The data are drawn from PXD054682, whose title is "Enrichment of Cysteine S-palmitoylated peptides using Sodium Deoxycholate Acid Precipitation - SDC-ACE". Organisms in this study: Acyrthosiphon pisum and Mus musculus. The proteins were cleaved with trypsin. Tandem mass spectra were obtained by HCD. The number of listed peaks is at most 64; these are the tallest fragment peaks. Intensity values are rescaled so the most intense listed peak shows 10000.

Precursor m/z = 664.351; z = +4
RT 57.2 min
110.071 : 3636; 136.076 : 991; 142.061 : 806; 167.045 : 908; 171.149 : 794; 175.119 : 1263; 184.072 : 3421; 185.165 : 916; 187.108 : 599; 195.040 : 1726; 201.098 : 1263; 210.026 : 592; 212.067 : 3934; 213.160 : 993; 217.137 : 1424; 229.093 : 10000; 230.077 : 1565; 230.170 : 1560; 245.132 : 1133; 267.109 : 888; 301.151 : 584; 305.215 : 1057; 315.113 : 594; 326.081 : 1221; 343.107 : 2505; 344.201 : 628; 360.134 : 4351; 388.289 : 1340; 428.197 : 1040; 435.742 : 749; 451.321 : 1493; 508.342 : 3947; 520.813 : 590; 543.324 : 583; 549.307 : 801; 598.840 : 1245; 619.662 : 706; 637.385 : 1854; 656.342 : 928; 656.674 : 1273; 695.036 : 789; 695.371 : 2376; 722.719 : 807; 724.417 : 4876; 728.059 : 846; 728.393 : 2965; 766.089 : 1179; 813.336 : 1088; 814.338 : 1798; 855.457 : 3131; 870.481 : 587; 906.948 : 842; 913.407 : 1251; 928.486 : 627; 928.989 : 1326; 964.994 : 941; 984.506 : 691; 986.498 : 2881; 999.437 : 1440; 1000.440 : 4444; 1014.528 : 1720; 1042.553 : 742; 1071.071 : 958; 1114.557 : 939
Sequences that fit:
  NNMIVVQGDK(+304.21)HQMMSEGK(+304.21), 99%
Modified residues: a TMTpro tag on K10 and a TMTpro tag on K18
Calculated mass: 2653.3635 Da
Matched intensity: 52%
Bonds covered: 12 of 17
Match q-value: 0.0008
Source protein: Titin (Ttn, A2ASS6)
Location: 14736-14753
Neutral mass: 2653.375 Da
Order not fixed by the main ion series: V6-Q7, G8-H11
Peak assignments: 451.321 [y_1+], 508.342 [y_2+], 637.385 [y_3+], 724.417 [y_4+], 855.457 [y_5+], 986.498 [y_6+], 1114.557 [y_7+], 928.486 [y_11++], 695.036 [y_13+++], 728.059 [y_14+++], 229.093 [b_2+], 360.134 [b_3+], 212.067 [b_2-NH3+], 343.107 [b_3-NH3+], 201.098 [a_2+], 185.165 [internal IV-CO], 213.160 [internal IV], 217.137 [internal MI-CO], 245.132 [internal MI], 344.201 [internal MIV], 110.071 [imm H], 305.215 [tag ion], 928.989 [y_11++ M+1]